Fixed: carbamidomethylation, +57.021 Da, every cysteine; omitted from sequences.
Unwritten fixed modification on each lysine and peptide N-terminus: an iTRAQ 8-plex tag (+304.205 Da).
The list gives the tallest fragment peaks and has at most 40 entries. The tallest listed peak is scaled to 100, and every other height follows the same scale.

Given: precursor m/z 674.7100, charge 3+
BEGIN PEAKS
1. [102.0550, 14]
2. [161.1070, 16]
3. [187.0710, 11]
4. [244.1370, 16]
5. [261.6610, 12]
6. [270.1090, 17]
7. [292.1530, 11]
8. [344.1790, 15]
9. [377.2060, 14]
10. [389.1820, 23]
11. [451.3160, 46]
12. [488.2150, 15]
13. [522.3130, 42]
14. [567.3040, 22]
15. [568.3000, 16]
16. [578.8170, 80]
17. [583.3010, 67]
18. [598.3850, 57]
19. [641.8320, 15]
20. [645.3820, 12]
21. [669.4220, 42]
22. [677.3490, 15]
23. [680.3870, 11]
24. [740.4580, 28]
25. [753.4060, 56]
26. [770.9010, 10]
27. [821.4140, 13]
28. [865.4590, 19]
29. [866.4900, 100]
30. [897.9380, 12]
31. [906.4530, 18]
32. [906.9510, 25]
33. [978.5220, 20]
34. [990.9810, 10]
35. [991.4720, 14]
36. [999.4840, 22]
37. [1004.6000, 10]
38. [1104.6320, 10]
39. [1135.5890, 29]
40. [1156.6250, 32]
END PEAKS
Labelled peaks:
451.3160 → y1
598.3850 → y2
669.4220 → y3
740.4580 → y4
1156.6250 → y8
578.8170 → y8++
753.4060 → b4
866.4900 → b5
1135.5890 → b8
270.1090 → int PN[Deamidated]G
488.2150 → int PN[Deamidated]GFA
102.0550 → imm. E
ID: TFAEIPN[Deamidated]GFAAFK - fairly confident, 95%
Molecular formula: C82[13C]14H144N20[15N]2O25
Calculated mass: 2021.1083 Da
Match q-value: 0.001
Precursor neutral mass: 2021.108 Da
Residues the ladder does not order: T1-E4, P6-G8

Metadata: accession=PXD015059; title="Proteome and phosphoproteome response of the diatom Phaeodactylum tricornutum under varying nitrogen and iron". Sample origin: Phaeodactylum tricornutum. Digest: trypsin. Instrument of acquisition: LTQ Orbitrap Velos.